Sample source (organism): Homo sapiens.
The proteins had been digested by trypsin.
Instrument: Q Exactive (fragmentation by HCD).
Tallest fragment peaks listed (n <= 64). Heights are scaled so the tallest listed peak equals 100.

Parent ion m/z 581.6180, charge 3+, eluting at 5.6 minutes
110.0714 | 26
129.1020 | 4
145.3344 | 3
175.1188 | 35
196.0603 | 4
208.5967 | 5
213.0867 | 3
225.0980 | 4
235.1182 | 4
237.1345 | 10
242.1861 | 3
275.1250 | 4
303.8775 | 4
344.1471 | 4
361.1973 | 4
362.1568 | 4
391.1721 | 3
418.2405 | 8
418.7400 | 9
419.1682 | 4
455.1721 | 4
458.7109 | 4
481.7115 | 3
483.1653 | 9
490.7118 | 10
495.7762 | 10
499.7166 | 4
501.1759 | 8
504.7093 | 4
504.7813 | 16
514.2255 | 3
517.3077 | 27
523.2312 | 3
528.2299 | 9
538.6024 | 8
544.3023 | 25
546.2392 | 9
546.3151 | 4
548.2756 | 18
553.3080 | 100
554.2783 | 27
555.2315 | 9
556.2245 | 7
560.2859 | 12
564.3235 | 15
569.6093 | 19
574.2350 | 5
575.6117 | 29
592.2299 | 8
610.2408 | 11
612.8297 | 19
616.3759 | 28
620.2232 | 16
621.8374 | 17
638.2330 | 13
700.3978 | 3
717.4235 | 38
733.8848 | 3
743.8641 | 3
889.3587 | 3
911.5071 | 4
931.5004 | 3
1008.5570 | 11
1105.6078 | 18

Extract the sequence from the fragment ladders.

Precursor m/z 581.6180, charge 3+, neutral mass 1741.832 Da.

y series, C-terminal residue first, counted from water plus a proton (19.018):
y1 175.1188: +156.1010 = R
y3 418.2405: +243.1217 = possibly D + K, or R + S
y4 517.3077: +99.0672 = V
y5 616.3759: +99.0682 = V
y6 717.4235: +101.0476 = T
y8 911.5071: +194.0836 = possibly G + H
y9 1008.5570: +97.0499 = P
y10 1105.6078: +97.0508 = P
The last y ion falls 637.23 short of MH+, which corresponds to a gap of unknown composition

b series, read from the N-terminus, beginning at a proton (1.007):
b(n) 501.1759: +500.1686 = a gap of unknown composition
b(n) 638.2330: +137.0571 = H
b(n) 889.3587: +251.1257 = a gap of unknown composition

The complement of y 911.5071 lies 57.02 from b 889.3587: G
The complement of y 717.4235 lies 137.06 from b 889.3587: H

Combined: <500.1686>HPPGHTVV<243.1217>R. These steps give only the mass of each gap.

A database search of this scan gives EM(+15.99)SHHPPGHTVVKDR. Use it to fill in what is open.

EM(+15.99)SH accounts for the 500.1686 gap (calc. 500.169).
KD accounts for the 243.1217 gap (calc. 243.122).
Calculated mass 1741.832 Da; observed 1741.832 Da.

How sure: 99%
Explained peaks:
y10^2+: 553.3080
y6: 717.4235
y1: 175.1188
precursor-H2O^3+: 575.6117
y5: 616.3759
y4: 517.3077
immonium H: 110.0714
y10-H2O^2+: 544.3023
y11-H2O^2+: 612.8297
y10: 1105.6078
y11^2+: 621.8374
y9^2+: 504.7813
b5-H2O: 620.2232
b5: 638.2330
precursor-CH4SO^3+: 560.2859
a5: 610.2408
y9: 1008.5570
y9-H2O^2+: 495.7762
y7-H2O^2+: 418.7400
b10-H2O^2+: 555.2315
b4-H2O: 483.1653
b4: 501.1759
y3: 418.2405
y14^3+: 538.6024
b5-CH4SO: 574.2350
int(HP): 235.1182
y8: 911.5071
int(SHH): 362.1568
int(SHH-H2O): 344.1471
b9-H2O^2+: 504.7093
int(SH): 225.0980
int(HH): 275.1250
y6-NH3: 700.3978
b8: 889.3587
b2-CH4SO: 213.0867
y13^2+: 733.8848